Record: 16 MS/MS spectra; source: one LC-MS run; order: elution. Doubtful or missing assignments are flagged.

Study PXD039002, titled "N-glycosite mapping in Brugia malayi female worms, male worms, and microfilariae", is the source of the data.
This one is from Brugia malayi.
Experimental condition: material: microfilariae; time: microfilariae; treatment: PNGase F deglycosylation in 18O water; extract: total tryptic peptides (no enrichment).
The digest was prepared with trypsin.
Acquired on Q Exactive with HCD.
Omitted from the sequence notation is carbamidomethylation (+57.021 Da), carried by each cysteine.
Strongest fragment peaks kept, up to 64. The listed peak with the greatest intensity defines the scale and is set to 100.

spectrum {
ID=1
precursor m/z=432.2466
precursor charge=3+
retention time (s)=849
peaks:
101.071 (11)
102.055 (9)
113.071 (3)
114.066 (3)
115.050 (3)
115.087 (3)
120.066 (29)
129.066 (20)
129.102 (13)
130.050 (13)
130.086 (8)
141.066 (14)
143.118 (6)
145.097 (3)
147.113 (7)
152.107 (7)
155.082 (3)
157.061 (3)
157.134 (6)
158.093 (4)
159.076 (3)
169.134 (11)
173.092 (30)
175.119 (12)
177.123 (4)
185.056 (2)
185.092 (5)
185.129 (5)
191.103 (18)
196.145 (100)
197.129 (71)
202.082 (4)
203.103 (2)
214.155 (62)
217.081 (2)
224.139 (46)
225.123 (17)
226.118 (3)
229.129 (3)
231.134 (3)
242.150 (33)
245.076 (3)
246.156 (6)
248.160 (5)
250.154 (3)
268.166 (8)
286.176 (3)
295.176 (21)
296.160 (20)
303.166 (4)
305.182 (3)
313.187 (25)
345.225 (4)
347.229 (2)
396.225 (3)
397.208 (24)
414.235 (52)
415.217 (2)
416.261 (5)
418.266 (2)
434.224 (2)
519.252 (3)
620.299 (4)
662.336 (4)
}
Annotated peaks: nothing assigned
Shortlist: unknown

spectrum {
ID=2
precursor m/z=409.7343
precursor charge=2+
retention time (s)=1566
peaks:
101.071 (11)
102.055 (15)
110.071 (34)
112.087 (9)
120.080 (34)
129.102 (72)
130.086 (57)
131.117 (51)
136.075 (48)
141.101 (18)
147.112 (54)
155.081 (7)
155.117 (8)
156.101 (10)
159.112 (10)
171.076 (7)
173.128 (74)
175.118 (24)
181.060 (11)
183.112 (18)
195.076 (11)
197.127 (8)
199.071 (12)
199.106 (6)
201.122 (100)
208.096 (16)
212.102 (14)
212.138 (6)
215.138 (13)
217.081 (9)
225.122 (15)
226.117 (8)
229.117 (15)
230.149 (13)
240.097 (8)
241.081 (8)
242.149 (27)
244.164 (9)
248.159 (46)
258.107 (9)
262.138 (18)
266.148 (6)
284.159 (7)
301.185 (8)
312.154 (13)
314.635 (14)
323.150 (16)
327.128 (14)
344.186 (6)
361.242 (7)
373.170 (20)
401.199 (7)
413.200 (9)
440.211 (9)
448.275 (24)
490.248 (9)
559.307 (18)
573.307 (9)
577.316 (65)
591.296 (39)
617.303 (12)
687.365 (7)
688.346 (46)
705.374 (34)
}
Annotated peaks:
  129.102 y1-H2O
  577.316 y5
  130.086 y1-NH3
  147.112 y1
  248.159 y2
  688.346 y6-NH3
  705.374 y6
  242.149 b2
  448.275 y4
  559.307 y5-H2O
  225.122 b2-NH3
  102.055 imm(E)
  230.149 y2-H2O
  101.071 imm(Q)
  440.211 b4-H2O
  687.365 y6-H2O
  361.242 y3
  344.186 y6-H2O^2
Shortlist:
1. LQESLTK [0.98]

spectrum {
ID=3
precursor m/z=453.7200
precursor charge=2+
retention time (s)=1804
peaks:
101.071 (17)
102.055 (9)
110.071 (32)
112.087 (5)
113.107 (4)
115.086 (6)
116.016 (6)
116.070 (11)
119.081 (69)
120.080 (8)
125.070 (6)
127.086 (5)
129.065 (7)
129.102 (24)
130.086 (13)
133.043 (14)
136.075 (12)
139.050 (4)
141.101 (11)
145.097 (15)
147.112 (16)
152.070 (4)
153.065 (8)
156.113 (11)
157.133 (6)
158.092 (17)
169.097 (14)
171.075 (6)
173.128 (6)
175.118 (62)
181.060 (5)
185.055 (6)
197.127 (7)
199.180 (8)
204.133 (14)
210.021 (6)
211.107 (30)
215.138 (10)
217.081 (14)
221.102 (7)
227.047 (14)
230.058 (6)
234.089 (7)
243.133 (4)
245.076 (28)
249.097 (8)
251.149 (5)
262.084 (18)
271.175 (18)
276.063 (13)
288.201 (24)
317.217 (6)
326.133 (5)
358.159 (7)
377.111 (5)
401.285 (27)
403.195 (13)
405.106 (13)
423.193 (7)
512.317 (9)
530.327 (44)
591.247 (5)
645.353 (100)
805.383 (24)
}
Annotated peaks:
  645.353 y5
  175.118 y1
  530.327 y4
  401.285 y3
  288.201 y2
  262.084 b2
  271.175 y2-NH3
  158.092 y1-NH3
  512.317 y4-H2O
  102.055 imm(E)
  234.089 a2
  358.159 DEI internal
  377.111 b3
  112.087 imm(R-NH3)
Shortlist:
1. M(ox)NDEIIR [0.85]
2. another sequence or form [0.15]

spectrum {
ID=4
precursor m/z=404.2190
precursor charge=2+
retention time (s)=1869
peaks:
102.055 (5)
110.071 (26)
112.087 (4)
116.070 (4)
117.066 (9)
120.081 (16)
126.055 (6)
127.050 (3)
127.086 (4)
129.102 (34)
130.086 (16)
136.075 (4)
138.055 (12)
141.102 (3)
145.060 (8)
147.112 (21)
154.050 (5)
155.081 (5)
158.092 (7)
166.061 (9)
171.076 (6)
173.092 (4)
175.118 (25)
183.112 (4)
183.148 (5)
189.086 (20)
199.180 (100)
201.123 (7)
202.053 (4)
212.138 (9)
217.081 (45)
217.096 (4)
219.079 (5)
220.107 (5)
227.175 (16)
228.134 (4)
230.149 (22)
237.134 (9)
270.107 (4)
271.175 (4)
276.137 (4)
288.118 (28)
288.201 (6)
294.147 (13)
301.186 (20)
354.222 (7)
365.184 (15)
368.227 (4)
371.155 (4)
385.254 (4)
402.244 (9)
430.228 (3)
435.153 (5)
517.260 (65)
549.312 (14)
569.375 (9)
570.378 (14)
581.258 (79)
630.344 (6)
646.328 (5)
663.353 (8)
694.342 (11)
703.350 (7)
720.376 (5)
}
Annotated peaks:
  199.180 a2
  581.258 y5
  517.260 y5-CH4SO
  129.102 y1-H2O
  288.118 SEA internal
  230.149 y2-CH4SO
  147.112 y1
  301.186 y3-CH4SO
  130.086 y1-NH3
  227.175 b2
  365.184 y3
  294.147 y2
  694.342 y6
  630.344 y6-CH4SO
  102.055 imm(E)
  435.153 SEAM(ox) internal
  270.107 SEA-H2O internal
  276.137 y2-H2O
  430.228 y4-CH4SO
Shortlist:
1. LISEAM(ox)K [0.85]
2. another sequence or form [0.15]

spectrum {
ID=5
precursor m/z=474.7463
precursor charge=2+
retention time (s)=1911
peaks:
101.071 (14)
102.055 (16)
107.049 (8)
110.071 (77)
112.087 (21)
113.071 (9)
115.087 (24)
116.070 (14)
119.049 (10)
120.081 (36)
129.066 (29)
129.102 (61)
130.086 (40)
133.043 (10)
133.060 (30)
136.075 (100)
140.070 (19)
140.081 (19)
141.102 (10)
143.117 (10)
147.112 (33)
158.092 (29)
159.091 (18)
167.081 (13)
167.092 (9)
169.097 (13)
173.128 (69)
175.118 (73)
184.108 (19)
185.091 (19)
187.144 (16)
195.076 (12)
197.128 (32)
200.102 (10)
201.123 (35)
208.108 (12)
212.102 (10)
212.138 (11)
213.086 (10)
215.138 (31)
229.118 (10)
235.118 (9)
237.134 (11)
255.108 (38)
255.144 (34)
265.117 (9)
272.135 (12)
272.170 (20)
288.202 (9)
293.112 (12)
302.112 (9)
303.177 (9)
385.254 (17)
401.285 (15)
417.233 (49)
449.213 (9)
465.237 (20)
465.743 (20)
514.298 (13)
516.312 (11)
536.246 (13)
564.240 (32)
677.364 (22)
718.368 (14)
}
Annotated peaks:
  136.075 imm(Y)
  175.118 y1
  417.233 y6^2
  255.108 b2-NH3
  255.144 y2-NH3
  564.240 b4
  158.092 y1-NH3
  677.364 y5
  112.087 imm(R-NH3)
  465.743 precursor-H2O^2
  272.170 y2
  385.254 y3
  102.055 imm(E)
  514.298 y4
  536.246 a4
  272.135 b2
  449.213 RYE internal
Shortlist:
1. DRYEIPR [0.95]

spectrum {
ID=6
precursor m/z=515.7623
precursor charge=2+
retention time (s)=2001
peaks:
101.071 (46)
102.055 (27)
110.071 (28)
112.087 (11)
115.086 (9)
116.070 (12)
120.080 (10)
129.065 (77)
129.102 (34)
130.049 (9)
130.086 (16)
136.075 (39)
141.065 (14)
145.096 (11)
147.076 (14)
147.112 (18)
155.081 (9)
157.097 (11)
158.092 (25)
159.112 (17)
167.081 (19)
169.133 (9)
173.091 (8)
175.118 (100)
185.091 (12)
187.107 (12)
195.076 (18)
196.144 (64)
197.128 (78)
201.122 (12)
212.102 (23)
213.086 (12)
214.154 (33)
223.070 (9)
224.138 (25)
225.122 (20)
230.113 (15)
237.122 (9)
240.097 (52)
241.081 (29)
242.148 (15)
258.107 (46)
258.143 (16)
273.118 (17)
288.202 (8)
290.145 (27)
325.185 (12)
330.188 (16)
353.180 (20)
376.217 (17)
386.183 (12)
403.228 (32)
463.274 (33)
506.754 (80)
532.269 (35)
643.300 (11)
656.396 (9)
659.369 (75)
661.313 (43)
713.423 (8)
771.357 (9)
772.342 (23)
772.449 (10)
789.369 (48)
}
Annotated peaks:
  175.118 y1
  506.754 precursor-H2O^2
  789.369 y6
  101.071 a1
  661.313 y5
  532.269 y4
  214.154 a2
  403.228 y3
  102.055 imm(E)
  290.145 y2
  158.092 y1-NH3
  224.138 b2-H2O
  772.342 y6-NH3
  353.180 b3-NH3
  225.122 b2-NH3
  273.118 y2-NH3
  242.148 b2
  386.183 y6-H2O^2
  643.300 y5-H2O
  112.087 imm(R-NH3)
  771.357 y6-H2O
Shortlist:
1. QLQEELDR [0.99]

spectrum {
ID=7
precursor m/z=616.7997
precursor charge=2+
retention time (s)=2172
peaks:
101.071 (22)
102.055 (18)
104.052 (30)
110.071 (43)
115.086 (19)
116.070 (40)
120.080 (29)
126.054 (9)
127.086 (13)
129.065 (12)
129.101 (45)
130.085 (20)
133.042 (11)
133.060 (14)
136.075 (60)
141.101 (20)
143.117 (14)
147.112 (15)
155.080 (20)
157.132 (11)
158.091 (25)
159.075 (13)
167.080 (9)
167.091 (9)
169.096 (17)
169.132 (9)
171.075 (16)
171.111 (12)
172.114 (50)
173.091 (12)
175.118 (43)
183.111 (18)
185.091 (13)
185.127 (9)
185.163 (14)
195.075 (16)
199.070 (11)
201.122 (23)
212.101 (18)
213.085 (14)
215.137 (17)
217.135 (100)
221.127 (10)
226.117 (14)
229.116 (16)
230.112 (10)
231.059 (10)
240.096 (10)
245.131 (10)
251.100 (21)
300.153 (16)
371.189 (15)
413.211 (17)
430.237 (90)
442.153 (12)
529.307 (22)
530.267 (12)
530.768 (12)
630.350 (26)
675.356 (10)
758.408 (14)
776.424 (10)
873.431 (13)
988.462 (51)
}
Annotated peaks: nothing assigned
Shortlist: no confident match

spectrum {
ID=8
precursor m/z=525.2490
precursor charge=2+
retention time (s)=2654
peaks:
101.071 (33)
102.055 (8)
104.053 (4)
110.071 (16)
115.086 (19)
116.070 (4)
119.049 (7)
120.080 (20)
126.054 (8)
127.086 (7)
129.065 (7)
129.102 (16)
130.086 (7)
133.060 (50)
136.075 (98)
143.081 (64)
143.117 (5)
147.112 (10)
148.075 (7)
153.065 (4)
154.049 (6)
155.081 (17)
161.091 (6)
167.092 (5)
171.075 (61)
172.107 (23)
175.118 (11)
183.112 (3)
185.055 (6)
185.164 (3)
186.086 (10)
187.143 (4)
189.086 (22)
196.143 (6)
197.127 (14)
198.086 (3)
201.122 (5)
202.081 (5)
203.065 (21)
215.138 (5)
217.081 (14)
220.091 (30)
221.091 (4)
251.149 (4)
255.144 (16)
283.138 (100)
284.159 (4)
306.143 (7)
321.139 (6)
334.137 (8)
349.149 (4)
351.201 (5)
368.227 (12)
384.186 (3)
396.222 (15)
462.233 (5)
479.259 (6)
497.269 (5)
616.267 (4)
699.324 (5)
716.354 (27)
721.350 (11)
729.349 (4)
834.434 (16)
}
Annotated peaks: nothing assigned
Shortlist: not identified

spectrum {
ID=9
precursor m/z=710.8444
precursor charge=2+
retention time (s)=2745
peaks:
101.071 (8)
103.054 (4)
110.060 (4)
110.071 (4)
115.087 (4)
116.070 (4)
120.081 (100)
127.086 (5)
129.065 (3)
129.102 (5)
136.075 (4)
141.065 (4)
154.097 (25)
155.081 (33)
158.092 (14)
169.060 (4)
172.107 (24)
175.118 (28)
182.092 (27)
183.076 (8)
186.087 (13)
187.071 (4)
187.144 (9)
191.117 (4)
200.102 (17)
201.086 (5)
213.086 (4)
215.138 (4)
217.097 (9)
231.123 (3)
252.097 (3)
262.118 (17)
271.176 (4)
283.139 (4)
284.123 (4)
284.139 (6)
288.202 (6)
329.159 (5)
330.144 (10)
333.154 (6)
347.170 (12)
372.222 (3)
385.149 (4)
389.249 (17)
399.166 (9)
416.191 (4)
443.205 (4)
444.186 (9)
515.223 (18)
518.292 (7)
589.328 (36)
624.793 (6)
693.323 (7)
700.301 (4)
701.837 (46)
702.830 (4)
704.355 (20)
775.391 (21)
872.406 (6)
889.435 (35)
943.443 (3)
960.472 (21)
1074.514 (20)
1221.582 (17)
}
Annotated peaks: nothing assigned
Shortlist: no confident match

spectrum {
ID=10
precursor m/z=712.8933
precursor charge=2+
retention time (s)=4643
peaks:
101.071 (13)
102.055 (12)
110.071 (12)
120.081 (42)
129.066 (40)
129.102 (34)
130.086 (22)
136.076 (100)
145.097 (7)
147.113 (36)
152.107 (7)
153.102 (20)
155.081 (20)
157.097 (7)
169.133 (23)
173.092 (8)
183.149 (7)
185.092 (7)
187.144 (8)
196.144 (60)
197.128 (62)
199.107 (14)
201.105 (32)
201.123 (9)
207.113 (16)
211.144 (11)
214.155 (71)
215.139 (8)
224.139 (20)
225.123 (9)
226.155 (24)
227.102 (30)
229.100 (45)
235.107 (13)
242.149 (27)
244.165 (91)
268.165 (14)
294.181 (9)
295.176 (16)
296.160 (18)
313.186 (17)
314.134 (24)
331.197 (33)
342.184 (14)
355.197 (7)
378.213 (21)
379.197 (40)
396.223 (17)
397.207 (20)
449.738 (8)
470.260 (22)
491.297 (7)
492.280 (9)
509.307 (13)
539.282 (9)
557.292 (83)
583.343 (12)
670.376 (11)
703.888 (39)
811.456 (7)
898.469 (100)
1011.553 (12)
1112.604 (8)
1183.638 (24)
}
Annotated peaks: nothing assigned
Shortlist: not identified

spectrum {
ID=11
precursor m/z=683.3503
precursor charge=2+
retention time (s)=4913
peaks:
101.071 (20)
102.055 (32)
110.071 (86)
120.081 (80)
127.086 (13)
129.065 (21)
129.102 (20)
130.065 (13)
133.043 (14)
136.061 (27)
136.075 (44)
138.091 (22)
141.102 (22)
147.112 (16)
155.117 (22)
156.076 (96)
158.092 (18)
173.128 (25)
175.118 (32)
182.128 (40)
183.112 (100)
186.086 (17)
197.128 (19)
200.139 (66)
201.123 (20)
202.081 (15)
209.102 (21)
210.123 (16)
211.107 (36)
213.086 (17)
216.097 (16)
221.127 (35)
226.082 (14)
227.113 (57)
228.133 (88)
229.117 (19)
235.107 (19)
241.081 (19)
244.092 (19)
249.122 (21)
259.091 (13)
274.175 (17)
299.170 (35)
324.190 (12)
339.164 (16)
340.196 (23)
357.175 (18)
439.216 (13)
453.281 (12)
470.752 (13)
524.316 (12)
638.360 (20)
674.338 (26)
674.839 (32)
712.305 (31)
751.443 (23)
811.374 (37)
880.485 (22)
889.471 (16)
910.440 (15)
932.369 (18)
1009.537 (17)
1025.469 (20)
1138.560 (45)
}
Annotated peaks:
  228.133 b2
  120.081 imm(F)
  200.139 a2
  1138.560 y9
  811.374 y6
  211.107 b2-NH3
  175.118 y1
  102.055 imm(E)
  674.839 precursor-H2O^2 M+1
  712.305 y5
  674.338 precursor-H2O^2
  1025.469 y8
  101.071 a1
  158.092 y1-NH3
  210.123 b2-H2O
  910.440 y7
  133.043 imm(C(cam))
  439.216 b4-NH3
  324.190 b3-NH3
Shortlist:
1. QVLDVVTECFR [0.90]

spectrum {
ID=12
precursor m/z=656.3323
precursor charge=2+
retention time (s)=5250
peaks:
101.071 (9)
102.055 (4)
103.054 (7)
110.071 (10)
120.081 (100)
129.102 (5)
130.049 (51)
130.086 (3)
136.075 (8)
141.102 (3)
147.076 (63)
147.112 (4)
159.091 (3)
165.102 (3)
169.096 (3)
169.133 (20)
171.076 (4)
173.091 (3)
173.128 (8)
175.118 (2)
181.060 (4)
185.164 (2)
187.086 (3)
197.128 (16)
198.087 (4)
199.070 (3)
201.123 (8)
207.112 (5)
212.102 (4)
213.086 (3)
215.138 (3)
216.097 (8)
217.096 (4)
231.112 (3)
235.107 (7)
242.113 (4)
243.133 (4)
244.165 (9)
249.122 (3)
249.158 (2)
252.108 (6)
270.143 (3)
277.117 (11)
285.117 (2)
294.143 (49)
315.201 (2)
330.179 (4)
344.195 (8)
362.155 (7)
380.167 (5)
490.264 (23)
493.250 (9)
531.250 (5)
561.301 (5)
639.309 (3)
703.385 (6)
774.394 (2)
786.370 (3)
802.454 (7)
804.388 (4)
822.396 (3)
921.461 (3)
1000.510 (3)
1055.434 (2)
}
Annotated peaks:
  120.081 imm(F)
  147.076 y1
  130.049 y1-NH3
  294.143 y2
  490.264 y4
  169.133 PV-CO internal
  197.128 PV internal
  277.117 y2-NH3
  101.071 imm(Q)
  173.128 SL-CO internal
  344.195 PVF internal
  201.123 SL internal
  216.097 SQ internal
  235.107 b2
  561.301 y5
  207.112 a2
  330.179 b3-H2O
  198.087 SQ-H2O internal
  804.388 b8-H2O
  217.096 b2-H2O
  169.096 AP internal
  1000.510 b10-H2O
  141.102 AP-CO internal
  822.396 b8
  270.143 TAP internal
  173.091 TA internal
Shortlist:
1. FSLSQSTAPVFQ [0.80]
2. another sequence or form [0.20]

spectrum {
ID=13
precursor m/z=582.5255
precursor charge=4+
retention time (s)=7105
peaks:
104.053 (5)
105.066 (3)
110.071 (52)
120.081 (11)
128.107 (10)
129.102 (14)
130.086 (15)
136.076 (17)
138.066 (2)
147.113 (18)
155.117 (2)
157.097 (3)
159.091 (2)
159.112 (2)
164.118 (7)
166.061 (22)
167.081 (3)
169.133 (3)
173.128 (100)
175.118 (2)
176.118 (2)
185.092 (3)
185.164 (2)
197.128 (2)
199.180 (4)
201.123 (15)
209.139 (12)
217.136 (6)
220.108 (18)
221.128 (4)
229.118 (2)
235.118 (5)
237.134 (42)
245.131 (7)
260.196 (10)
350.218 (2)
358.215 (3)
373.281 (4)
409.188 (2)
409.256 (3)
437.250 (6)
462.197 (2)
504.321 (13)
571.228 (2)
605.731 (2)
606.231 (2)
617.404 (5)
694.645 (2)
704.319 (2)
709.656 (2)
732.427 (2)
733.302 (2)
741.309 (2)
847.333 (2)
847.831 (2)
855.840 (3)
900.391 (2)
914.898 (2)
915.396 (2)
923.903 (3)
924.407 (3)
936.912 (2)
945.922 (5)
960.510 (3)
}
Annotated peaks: nothing assigned
Shortlist: no peptide assigned

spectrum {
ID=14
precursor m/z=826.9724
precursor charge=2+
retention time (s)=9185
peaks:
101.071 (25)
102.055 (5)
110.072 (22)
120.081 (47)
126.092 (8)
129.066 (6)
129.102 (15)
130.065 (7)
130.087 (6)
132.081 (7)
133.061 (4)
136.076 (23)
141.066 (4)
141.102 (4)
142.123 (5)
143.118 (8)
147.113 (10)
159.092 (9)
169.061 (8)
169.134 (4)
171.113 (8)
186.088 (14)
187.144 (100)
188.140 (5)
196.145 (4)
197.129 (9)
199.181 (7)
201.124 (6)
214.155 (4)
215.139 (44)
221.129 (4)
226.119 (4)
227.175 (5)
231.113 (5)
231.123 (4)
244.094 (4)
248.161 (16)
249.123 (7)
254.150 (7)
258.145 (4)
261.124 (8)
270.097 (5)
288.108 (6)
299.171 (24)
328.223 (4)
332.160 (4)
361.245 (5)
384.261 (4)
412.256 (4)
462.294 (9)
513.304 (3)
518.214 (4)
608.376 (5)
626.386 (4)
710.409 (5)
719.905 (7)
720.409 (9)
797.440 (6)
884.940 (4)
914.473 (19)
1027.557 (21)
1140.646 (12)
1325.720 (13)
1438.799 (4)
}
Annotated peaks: nothing assigned
Shortlist: none found

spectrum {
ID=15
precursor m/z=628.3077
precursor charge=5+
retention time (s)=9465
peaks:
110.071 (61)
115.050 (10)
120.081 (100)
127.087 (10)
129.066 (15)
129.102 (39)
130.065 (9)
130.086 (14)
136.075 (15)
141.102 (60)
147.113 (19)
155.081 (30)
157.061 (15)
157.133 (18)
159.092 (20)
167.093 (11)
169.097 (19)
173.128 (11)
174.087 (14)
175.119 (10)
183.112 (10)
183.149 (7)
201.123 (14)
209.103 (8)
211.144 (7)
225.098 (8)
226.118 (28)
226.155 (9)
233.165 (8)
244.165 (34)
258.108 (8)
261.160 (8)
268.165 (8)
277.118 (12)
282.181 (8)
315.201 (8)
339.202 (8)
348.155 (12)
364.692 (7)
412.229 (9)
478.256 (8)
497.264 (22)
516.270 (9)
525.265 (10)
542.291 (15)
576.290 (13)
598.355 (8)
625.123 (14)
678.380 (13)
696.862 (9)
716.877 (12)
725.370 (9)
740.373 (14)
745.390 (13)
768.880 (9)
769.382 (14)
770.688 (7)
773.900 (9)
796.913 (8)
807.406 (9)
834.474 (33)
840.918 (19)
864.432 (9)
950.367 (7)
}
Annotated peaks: nothing assigned
Shortlist: unassigned

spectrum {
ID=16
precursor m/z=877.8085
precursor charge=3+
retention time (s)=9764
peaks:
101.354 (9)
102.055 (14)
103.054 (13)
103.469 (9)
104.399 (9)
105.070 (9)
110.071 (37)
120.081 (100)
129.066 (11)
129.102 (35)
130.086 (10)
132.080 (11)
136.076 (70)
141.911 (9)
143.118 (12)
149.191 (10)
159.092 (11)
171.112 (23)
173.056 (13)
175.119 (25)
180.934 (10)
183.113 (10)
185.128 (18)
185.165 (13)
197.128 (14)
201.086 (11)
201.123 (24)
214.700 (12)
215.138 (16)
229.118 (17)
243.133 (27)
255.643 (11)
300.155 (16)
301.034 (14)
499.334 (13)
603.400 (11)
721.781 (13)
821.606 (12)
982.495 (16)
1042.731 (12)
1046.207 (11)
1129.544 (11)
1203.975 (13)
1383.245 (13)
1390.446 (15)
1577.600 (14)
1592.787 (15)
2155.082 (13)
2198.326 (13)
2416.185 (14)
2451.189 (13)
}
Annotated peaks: nothing assigned
Shortlist: unknown